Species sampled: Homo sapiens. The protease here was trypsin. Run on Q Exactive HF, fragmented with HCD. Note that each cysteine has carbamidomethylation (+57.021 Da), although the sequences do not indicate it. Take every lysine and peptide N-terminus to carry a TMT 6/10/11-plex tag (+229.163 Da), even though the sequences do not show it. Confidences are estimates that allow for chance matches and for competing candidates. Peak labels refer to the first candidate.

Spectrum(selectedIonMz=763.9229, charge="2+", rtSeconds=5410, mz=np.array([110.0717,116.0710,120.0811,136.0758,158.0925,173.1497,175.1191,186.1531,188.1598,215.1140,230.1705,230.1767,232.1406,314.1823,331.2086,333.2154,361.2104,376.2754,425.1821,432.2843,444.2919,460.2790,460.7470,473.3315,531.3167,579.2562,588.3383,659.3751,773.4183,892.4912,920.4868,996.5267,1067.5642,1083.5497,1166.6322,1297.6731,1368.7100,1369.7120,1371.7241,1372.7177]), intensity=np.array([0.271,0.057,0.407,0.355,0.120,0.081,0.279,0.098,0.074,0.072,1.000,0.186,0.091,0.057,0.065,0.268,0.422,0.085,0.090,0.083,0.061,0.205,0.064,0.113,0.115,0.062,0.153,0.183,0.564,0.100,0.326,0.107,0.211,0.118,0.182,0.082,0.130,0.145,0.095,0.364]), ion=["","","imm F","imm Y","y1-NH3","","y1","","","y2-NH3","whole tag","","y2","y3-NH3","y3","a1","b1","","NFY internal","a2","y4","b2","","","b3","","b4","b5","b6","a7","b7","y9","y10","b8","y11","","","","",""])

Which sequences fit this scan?
MVAGANFYIVGR
Chance of being right: 0.99

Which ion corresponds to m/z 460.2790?
At m/z 460.2790 the ion is b2, which denotes the first 2 residues (MV), charge 1+.

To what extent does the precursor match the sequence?
The calculated m/z comes out at 763.9212, for an error of +2.3 ppm.